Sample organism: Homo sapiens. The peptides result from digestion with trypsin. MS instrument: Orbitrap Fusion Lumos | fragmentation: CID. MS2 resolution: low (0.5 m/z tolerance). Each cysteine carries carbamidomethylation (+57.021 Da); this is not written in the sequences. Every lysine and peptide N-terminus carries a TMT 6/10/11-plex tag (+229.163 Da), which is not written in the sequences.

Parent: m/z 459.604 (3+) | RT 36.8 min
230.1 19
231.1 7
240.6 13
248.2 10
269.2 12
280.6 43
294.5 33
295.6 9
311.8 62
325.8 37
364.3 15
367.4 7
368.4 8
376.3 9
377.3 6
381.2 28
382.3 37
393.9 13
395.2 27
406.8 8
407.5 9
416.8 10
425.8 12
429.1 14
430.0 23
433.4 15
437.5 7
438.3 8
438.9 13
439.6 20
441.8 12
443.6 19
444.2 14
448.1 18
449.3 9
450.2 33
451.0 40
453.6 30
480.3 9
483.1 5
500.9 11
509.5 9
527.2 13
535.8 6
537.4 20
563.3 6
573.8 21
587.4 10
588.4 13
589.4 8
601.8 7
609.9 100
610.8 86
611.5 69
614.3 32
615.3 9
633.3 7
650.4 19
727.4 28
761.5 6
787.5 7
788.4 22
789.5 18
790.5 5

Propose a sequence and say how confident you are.
IHGILSNTHR
Confidence in the match: 99%
Other contenders: none

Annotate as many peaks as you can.
mz,ion
240.6,b2^2+
269.2,b3^2+
325.8,b4^2+
364.3,y6^2+
382.3,b5^2+
395.2,y3-H2O
416.8,b6-H2O^2+
425.8,b6^2+
453.6,precursor-H2O^3+
480.3,b2
483.1,b7^2+
527.2,y4
537.4,b3
601.8,b9^2+
614.3,y5
615.3,y5 M+1
650.4,b4
727.4,y6

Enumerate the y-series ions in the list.
y4, y5 and y6.